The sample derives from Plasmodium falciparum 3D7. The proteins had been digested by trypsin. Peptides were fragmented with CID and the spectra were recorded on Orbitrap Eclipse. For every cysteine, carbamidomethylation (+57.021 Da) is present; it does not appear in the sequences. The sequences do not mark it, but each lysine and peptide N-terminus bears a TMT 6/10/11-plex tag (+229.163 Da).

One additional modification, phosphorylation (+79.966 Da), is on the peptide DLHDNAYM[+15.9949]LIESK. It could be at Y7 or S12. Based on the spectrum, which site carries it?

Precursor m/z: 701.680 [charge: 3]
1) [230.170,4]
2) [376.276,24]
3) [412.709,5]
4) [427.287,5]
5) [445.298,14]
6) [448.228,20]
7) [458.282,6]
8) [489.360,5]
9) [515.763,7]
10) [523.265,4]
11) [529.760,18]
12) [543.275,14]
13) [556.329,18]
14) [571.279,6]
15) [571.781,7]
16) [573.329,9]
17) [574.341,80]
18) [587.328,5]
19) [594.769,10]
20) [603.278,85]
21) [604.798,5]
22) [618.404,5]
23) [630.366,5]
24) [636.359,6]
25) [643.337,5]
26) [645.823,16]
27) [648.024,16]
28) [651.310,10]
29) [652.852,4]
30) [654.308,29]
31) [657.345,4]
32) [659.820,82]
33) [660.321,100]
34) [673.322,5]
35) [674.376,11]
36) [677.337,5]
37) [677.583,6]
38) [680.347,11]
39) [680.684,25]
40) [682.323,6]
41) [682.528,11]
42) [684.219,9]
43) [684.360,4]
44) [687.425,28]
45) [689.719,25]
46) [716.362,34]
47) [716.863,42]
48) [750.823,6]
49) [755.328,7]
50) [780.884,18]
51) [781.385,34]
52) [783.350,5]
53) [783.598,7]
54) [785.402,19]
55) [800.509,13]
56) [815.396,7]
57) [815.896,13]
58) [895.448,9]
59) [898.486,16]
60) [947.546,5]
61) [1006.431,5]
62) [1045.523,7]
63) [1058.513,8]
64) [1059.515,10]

So it is S12: DLHDNAYM[+15.9949]LIES[+79.9663]K. On the basis of b8++ at 603.278, b9++ at 659.820 and b10++ at 716.362, the site that fits is S12, not Y7.

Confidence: very high
Annotation: y1 (376.276); y2 (543.275); y4 (785.402); y5 (898.486); y6 (1045.523); y6++ (523.265); y7++ (604.798); b2 (458.282); b5++ (412.709); b6 (895.448); b6++ (448.228); b7 (1058.513); b7++ (529.760); b8++ (603.278); b9++ (659.820); b10++ (716.362); b11++ (780.884); y2-H3PO4 (445.298); y3-H3PO4 (574.341); y3-H2O (654.308); y4-H3PO4 (687.425); y5-H3PO4 (800.509); y6-H3PO4 (947.546); b8-NH3++ (594.769); b9-NH3++ (651.310); b12-H3PO4++ (815.396); parent-CH4SO+++ (680.347); whole tag (230.170); b9++ isotope (660.321); parent-CH4SO+++ isotope (680.684); b10++ isotope (716.863); b12-H3PO4++ isotope (815.896); b7 isotope (1059.515)